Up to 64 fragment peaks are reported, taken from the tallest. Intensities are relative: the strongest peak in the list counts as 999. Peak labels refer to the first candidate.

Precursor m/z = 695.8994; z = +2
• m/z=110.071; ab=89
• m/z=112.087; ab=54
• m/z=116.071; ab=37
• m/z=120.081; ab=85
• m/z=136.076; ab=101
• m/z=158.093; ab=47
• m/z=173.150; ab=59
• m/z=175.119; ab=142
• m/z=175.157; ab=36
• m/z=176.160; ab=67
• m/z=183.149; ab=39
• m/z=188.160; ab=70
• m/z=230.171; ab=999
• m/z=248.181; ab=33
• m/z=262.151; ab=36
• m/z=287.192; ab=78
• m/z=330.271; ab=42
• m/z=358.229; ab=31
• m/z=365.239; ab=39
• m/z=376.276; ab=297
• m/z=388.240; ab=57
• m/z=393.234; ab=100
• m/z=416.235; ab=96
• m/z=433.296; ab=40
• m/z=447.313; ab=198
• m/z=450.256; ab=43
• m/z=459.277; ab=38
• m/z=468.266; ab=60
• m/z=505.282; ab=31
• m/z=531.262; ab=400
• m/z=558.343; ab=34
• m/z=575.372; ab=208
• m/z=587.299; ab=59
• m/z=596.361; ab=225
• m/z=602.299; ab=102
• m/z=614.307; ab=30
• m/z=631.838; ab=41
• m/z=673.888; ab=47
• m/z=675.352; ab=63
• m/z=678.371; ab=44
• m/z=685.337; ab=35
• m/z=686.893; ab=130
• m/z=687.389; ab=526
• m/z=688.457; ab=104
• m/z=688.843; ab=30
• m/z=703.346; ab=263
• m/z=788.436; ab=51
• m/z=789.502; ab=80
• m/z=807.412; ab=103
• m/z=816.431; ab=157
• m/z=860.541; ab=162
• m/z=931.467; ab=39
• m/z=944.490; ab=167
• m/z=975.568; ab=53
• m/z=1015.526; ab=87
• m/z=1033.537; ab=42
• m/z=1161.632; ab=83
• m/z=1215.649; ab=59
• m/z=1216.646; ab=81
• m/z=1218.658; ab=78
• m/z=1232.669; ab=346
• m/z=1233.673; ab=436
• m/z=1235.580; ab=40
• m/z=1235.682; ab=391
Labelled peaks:
y1 +K[+229.1629]: 376.276
y2 +A: 447.313
y3 +Q: 575.372
y4 +I: 688.457
y5 +T: 789.502
y6 +A: 860.541
y7 +D: 975.568
b1 +[+229.1629]-G: 287.192
b2 +E: 416.235
b3 +D: 531.262
b4 +A: 602.299
b5 +T: 703.346
b6 +I: 816.431
b7 +Q: 944.490
b8 +A: 1015.526
y3-NH3: 558.343
b5-H2O: 685.337
a2: 388.240
a5: 675.352
a6: 788.436
precursor-H2O++: 686.893
precursor-NH3++: 687.389
intact tag: 230.171
Sequence: [+229.1629]-GEDATIQAK[+229.1629]
Assignment confidence: near certain, 99%
Mods: a TMT 6/10/11-plex tag on the N-terminus and a TMT 6/10/11-plex tag on K9
Elemental formula: C54[13C]8H105N13[15N]2O20
Calculated monoisotopic mass: 1389.7869 Da
Precursor mass error: -1.9 ppm
Cleavages seen: 8 of 8
Measured neutral mass: 1389.784 Da
Order taken from the database: none

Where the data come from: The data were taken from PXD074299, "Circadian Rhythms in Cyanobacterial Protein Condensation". The sample under study is from Synechococcus elongatus PCC 7942 = FACHB-805. The sample: strain: PCC 7942; time: dawn; extract: soluble supernatant fraction. Cleavage enzyme: trypsin. MS instrument: Orbitrap Fusion Lumos | fragmentation: HCD.